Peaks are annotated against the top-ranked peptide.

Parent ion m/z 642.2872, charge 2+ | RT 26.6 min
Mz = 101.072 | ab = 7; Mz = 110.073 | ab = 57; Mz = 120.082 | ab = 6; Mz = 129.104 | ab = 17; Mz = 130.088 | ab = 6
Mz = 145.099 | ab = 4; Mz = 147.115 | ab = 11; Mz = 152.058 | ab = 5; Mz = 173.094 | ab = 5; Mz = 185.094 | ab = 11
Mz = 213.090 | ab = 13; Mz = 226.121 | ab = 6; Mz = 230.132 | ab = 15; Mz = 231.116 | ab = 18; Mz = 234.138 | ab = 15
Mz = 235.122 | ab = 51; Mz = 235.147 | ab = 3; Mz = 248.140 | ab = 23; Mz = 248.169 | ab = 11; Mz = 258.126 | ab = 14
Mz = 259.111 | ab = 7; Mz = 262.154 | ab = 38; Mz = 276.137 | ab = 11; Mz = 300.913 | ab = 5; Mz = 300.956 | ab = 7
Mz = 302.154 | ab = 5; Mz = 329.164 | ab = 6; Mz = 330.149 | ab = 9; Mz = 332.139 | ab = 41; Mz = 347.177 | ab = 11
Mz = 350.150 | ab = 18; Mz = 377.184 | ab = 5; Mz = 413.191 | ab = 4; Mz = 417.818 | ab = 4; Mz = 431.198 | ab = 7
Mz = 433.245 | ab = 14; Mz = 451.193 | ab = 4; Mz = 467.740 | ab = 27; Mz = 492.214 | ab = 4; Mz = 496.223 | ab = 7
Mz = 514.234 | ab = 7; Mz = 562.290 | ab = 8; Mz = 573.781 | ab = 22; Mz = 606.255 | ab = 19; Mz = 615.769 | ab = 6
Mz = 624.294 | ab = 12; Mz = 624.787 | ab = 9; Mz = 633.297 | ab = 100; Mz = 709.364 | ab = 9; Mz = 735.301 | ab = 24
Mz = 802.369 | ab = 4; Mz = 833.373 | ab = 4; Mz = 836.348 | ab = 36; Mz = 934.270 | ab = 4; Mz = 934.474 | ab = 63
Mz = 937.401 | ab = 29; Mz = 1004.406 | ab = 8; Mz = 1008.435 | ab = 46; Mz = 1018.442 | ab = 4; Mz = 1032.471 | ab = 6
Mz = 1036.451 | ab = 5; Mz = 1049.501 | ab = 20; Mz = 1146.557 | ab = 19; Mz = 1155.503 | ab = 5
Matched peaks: 101.072 is a1+, 120.082 is Imm-F, 248.140 is a2+, 258.126 is b2-H2O+, 259.111 is b2-NH3+, 262.154 is y2+, 276.137 is b2+, 329.164 is b3-H2O+, 330.149 is b3-NH3+, 347.177 is b3+, 377.184 is y3+, 431.198 is b4-NH3+, 492.214 is y4+, 606.255 is y5+, 735.301 is y6+, 836.348 is y7+, 937.401 is y8+, 1004.406 is b9-H2O+, 1008.435 is y9+, 1155.503 is y10+
Rank 1: QFATTENDDSR
Assignment confidence: 99%
PTMs: none
Monoisotopic mass: 1282.5426 Da
Precursor error: +13.4 ppm
Intensity explained: 31%
Bonds covered: 9 of 10
Protein: ATP-dependent helicase/nuclease subunit A (addA, A0ABS7V3R5)
Protein positions: 454-464
Organism: Leuconostoc gelidum
Order not shown by the fragments: S10-R11
Probably co-isolated: HPDPQFEGQTK [z=2] - 147.115 is y1+, 235.122 is b2+, 350.150 is b3+, 433.245 is y4+, 562.290 is y5+, 709.364 is y6+, 934.474 is y8+, 1049.501 is y9+, 1146.557 is y10+

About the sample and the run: Proteins were cut into peptides with trypsin. MS instrument: Q Exactive HF-X | fragmentation: HCD.